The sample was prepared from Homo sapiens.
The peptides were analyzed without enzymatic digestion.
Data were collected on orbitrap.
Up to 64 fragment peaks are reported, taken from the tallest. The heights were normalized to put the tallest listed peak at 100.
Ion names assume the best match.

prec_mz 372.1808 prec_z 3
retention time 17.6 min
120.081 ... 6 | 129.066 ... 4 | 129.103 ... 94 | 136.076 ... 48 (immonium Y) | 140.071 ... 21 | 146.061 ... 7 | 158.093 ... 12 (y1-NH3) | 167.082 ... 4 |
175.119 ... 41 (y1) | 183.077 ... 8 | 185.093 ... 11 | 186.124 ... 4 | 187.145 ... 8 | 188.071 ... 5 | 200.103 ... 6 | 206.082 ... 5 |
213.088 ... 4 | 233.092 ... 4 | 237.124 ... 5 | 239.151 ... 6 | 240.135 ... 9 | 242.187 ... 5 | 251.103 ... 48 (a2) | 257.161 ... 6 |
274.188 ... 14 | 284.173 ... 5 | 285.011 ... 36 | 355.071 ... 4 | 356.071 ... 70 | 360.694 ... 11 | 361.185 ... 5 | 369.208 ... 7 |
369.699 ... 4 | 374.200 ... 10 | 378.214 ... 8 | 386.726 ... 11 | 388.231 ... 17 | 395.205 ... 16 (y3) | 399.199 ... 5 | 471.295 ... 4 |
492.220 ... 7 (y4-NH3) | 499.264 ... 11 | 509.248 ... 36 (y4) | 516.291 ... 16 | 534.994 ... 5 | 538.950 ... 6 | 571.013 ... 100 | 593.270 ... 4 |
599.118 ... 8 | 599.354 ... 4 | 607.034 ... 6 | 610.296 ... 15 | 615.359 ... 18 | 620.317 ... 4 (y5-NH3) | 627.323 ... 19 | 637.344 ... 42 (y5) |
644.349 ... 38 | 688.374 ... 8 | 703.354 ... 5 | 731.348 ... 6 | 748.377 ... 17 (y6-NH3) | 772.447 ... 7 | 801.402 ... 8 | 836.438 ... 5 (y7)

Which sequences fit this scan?
DYAQKNGYR [0.99]

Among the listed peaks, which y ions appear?
y1, y3, y4, y5 and y7.